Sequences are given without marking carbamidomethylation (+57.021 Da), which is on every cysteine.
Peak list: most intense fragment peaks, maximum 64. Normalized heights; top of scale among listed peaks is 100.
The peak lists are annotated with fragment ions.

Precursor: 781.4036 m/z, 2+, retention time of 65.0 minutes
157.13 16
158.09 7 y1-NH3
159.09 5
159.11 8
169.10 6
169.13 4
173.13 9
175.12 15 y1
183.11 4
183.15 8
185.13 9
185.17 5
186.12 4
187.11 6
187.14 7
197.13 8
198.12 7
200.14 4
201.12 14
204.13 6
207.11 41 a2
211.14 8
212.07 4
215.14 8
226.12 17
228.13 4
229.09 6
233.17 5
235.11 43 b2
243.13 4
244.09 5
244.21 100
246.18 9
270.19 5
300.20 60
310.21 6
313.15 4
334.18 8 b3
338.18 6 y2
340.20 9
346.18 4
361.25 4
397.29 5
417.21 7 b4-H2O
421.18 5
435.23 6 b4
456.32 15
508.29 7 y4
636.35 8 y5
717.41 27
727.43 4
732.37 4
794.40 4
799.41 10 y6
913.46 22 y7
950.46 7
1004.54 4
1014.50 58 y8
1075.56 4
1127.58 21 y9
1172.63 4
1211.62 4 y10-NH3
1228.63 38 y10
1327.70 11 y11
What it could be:
- AYVTLTNYQGLYR (0.99)
Monoisotopic mass: 1560.7936 Da; Explained intensity: 40%; Bonds covered: 10 of 12; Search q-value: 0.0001; Protein match: Uncharacterized protein (EHI_151580, C4LSJ9); Observed mass: 1560.793 Da

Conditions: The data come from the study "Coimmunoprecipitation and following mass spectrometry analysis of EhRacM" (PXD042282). Origin (species): Entamoeba histolytica HM-1:IMSS. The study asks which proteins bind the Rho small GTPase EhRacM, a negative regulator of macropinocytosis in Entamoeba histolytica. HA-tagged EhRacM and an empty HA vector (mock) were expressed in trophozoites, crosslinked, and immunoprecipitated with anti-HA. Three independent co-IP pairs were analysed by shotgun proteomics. Conditions of this sample: strain: HM-1:IMSS; material: trophozoites; genotype: empty vector (pEhEx-HA mock); treatment: DSP crosslinking; medium: BIS medium; extract: anti-HA co-immunoprecipitation eluate. Protease for the digest: trypsin. Mass spectrometer used: Orbitrap Fusion Lumos.